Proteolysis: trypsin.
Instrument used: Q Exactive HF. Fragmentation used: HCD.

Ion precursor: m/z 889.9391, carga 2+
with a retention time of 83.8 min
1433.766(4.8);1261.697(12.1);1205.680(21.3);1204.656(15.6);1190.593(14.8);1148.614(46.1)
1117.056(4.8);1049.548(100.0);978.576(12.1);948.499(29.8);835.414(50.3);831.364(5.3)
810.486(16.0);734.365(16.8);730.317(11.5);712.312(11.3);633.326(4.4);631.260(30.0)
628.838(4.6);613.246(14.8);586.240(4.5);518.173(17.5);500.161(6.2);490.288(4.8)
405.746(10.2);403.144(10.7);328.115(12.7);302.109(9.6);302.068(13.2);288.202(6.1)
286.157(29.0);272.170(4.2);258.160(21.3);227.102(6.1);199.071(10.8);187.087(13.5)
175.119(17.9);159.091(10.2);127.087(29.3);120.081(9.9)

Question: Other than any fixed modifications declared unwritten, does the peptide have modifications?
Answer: No reportable modification.

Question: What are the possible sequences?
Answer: DTEGDLVTITTTDELR
Confidence in the match: very strong

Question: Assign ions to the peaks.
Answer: 175.119 [y1], 199.071 [b2-H2O], 288.202 [y2], 328.115 [b3-H2O], 403.144 [b4], 500.161 [b5-H2O], 518.173 [b5], 613.246 [b6-H2O], 631.260 [b6], 633.326 [y5], 712.312 [b7-H2O], 730.317 [b7], 734.365 [y6], 831.364 [b8], 835.414 [y7], 948.499 [y8], 1049.548 [y9], 1148.614 [y10], 1261.697 [y11], 1433.766 [y13]

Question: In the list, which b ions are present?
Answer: b4, b5, b6, b7 and b8.

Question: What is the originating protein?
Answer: Protein PHOX4 (PHOX4, F4JTI1), residues 362 to 377; number of other genes with the same peptide: 1.

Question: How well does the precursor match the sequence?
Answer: The mass error is +3.1 ppm, as the calculated m/z is 889.9364.